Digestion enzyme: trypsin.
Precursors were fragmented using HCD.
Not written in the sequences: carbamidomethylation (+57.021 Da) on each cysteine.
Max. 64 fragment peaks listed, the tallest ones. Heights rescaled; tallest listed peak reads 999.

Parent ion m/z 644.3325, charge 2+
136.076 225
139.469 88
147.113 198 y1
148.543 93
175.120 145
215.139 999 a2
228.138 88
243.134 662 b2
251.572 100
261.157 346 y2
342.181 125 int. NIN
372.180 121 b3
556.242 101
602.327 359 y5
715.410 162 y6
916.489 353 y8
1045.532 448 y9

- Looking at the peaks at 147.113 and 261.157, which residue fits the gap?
  It works out to 114.044, which fits asparagine (N) (residue mass 114.043).

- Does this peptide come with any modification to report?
  No modification to report.

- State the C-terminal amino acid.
  Lysine, written K.

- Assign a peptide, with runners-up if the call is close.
  LEESNINNINK, 0.99

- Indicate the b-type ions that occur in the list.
  b2 and b3.

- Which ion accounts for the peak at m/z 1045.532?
  m/z 1045.532 is labelled y9, which refers to the last 9 residues (ESNINNINK), charge 1+.